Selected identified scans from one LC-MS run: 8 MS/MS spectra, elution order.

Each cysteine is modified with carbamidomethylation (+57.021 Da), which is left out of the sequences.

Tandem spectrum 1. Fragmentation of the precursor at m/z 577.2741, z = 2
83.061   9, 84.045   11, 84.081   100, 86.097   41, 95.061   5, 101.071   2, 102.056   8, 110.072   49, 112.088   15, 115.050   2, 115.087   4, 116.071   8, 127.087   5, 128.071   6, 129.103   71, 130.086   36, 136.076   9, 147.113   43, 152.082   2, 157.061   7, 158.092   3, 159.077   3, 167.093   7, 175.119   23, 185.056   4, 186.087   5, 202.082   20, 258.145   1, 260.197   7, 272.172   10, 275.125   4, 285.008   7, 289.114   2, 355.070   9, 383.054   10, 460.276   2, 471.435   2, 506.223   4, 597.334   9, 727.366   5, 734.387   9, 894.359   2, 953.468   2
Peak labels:
* 147.11 = y1
* 260.20 = y2
* 460.28 = y4
* 597.33 = y5
* 734.39 = y6
* 202.08 = b2
* 289.11 = b3
* 894.36 = b8
* 129.10 = y1-H2O
* 130.09 = y1-NH3
* 185.06 = b2-NH3
* 84.05 = imm(E-H2O)
* 84.08 = imm(K-NH3)
* 86.10 = imm(L/I)
* 102.06 = imm(E)
* 110.07 = imm(H)
Sequence: SNSMHHEALK
Certainty: high
Matched intensity: 71%; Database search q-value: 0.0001

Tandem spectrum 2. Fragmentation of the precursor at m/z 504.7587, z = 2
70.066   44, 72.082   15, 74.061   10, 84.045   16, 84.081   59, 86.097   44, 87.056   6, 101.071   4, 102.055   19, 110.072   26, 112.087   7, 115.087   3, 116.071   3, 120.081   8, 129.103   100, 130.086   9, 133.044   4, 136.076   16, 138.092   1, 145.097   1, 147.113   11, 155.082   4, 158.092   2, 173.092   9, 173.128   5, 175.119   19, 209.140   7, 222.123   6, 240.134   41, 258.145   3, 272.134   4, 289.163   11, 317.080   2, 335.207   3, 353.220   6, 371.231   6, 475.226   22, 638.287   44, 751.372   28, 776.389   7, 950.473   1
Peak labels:
* 175.12 = y1
* 289.16 = y2
* 475.23 = y4
* 638.29 = y5
* 751.37 = y6
* 258.15 = b2
* 371.23 = b3
* 158.09 = y1-NH3
* 272.13 = y2-NH3
* 240.13 = b2-H2O
* 353.22 = b3-H2O
* 102.06 = a1
* 84.05 = imm(E-H2O)
* 84.08 = imm(K-NH3)
* 86.10 = imm(L/I)
* 87.06 = imm(N)
* 112.09 = imm(R-NH3)
* 136.08 = imm(Y)
Sequence: EKIYGENR
Certainty: high
Matched intensity: 55%; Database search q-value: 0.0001

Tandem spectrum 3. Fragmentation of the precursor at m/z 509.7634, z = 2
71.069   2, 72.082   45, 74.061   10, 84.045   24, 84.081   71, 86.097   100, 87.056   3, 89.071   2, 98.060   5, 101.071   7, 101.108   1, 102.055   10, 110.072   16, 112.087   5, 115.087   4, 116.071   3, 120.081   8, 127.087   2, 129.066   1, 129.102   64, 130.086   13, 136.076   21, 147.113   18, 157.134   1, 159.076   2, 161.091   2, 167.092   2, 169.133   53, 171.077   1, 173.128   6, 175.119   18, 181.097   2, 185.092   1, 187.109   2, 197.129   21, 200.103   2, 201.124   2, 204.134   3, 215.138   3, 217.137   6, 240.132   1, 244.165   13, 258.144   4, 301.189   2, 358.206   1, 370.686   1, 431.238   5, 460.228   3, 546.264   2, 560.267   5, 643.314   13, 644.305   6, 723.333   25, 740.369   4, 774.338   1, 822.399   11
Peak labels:
* 147.11 = y1
* 244.17 = y2
* 358.21 = y3
* 560.27 = y5
* 723.33 = y6
* 822.40 = y7
* 460.23 = y8^2
* 197.13 = b2
* 129.10 = y1-H2O
* 130.09 = y1-NH3
* 643.31 = b6-H2O
* 169.13 = a2
* 72.08 = imm(V)
* 84.08 = imm(K-NH3)
* 87.06 = imm(N)
* 101.11 = imm(K)
* 136.08 = imm(Y)
Sequence: VPVYSDNPK
Certainty: high
Matched intensity: 58%; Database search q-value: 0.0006; Protein: DUF21 domain-containing protein At4g14230 (CBSDUF2, Q4V3C7); Taxon: Arabidopsis thaliana

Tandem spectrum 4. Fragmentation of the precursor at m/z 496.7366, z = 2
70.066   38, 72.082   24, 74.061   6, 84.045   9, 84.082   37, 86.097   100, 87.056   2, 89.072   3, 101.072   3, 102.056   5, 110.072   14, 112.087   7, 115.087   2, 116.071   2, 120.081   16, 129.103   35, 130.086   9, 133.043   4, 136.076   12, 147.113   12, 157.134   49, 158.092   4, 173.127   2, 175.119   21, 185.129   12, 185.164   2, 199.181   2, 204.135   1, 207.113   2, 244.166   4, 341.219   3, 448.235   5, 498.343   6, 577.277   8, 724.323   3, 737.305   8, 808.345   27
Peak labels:
* 175.12 = y1
* 448.24 = y3
* 577.28 = y4
* 737.31 = y5
* 808.35 = y6
* 185.13 = b2
* 158.09 = y1-NH3
* 157.13 = a2
* 84.05 = imm(E-H2O)
* 86.10 = imm(L/I)
* 102.06 = imm(E)
* 112.09 = imm(R-NH3)
* 133.04 = imm(C(cam))
Sequence: AIACECLR
Certainty: high
Matched intensity: 52%; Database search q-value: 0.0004

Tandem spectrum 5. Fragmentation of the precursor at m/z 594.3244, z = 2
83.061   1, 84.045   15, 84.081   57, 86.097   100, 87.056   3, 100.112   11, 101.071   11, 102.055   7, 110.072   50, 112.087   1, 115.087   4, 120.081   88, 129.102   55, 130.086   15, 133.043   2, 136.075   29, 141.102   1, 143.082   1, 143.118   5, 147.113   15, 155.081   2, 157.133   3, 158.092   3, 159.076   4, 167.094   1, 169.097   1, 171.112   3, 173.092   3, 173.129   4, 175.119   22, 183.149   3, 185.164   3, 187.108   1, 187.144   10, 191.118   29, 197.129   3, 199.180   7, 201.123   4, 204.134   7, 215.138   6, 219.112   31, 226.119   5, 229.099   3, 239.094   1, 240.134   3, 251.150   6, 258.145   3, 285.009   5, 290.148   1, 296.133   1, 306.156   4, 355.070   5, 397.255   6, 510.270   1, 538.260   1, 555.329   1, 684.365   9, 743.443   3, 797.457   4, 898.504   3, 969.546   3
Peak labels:
* 147.11 = y1
* 397.26 = y3
* 555.33 = y5
* 684.37 = y6
* 797.46 = y7
* 898.50 = y8
* 969.55 = y9
* 219.11 = b2
* 290.15 = b3
* 129.10 = y1-H2O
* 130.09 = y1-NH3
* 191.12 = a2
* 115.09 = internal AA-CO
* 143.08 = internal AA
* 155.08 = internal AT-H2O
* 159.08 = internal SA
* 173.09 = internal AT
* 187.14 = internal TI-CO
* 197.13 = internal TI-H2O
* 215.14 = internal TI
* 251.15 = internal HL
* 296.13 = internal SAH
* 84.05 = imm(E-H2O)
* 84.08 = imm(K-NH3)
* 86.10 = imm(L/I)
* 102.06 = imm(E)
* 110.07 = imm(H)
* 120.08 = imm(F)
Sequence: FAATIESAHLK
Certainty: high
Matched intensity: 77%; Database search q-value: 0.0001

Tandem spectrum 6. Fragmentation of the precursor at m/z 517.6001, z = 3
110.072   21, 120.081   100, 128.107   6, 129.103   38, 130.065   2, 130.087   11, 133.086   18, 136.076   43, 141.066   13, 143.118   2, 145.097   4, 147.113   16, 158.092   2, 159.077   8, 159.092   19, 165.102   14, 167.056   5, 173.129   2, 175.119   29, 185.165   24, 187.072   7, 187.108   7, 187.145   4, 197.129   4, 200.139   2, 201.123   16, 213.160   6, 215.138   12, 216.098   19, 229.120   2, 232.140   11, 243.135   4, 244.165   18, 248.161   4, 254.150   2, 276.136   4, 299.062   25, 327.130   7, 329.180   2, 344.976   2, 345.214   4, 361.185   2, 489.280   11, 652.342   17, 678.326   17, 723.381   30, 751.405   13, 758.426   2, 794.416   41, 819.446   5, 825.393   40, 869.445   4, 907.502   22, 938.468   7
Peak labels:
* 175.12 = y1
* 232.14 = y2
* 361.19 = y3
* 489.28 = y4
* 652.34 = y5
* 723.38 = y6
* 794.42 = y7
* 907.50 = y8
* 187.07 = b2
* 158.09 = y1-NH3
* 159.08 = a2
* 329.18 = internal SQL
* 136.08 = imm(Y)
Sequence: ADLESQLAAYKEGR
Certainty: high
Matched intensity: 30%; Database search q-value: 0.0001

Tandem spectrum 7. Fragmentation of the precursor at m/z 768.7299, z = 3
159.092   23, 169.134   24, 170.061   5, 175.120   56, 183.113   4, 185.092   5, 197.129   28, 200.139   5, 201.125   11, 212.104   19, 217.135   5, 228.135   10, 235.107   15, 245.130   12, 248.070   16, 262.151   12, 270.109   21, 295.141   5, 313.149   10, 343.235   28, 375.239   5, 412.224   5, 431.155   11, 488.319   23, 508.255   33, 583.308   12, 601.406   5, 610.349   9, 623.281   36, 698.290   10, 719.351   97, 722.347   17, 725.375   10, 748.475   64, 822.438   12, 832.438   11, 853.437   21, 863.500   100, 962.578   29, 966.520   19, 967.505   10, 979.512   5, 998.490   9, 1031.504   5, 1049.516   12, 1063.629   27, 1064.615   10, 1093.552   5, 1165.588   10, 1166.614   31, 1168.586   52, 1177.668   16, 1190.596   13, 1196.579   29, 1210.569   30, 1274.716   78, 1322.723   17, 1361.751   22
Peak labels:
* 175.12 = y1
* 262.15 = y2
* 375.24 = y3
* 488.32 = y4
* 601.41 = y5
* 748.48 = y6
* 863.50 = y7
* 962.58 = y8
* 1063.63 = y9
* 1177.67 = y10
* 1274.72 = y11
* 1361.75 = y12
* 248.07 = b2
* 698.29 = b7-H2O
* 412.22 = internal PSVQ
Sequence: SCQGPSVQVSPNTVDFILISR
Certainty: high
Matched intensity: 38%; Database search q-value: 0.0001
Probably co-isolated: TM[Oxidation]METEEIGVSILQDLHGQR, charge 3, m/z 768.37; its peaks: y5 610.35, y6 725.38, y7 853.44, y8 966.52, y12 1322.72

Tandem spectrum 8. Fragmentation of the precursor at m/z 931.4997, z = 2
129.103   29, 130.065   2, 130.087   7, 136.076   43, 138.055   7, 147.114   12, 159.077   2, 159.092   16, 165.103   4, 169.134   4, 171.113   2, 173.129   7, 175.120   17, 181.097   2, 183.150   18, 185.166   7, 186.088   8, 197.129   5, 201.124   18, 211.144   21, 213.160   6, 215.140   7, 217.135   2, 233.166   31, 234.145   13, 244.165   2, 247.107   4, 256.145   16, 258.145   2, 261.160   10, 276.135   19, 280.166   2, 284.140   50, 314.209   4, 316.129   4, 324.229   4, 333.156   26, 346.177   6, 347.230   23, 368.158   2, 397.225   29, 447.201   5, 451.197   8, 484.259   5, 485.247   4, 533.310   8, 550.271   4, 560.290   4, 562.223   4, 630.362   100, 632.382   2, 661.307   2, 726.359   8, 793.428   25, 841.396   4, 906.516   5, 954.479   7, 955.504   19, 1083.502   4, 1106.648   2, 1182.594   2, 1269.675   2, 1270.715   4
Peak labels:
* 147.11 = y1
* 234.15 = y2
* 347.23 = y3
* 533.31 = y4
* 630.36 = y5
* 793.43 = y6
* 906.52 = y7
* 1269.68 = y10
* 261.16 = b2
* 129.10 = y1-H2O
* 130.09 = y1-NH3
* 233.17 = a2
* 173.13 = internal TV-CO
* 185.17 = internal VL-CO
* 186.09 = internal QG
* 201.12 = internal TV
* 213.16 = internal VL
* 256.15 = internal PW-CO
* 276.14 = internal FQ
* 284.14 = internal PW
* 314.21 = internal TVL
* 333.16 = internal FQG
* 397.23 = internal PWL
* 447.20 = internal YPW
* 484.26 = internal PWLS
* 560.29 = internal LYPW
* 136.08 = imm(Y)
* 159.09 = imm(W)
Sequence: IFQGFYTVLYPWLSK
Certainty: high
Matched intensity: 73%; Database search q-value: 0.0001

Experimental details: Organism: Arabidopsis thaliana. The sample: strain: Col-0; material: roots; treatment: naphthyl acetic acid; dose: 5 µM; time: 3 days after treatment (17 days growth); medium: 0.3x Murashige and Skoog, 1% sucrose, liquid; extract: anti-GFP co-immunoprecipitation of crosslinked microsomes. Proteins were cut into peptides with trypsin. Data acquired on Q Exactive.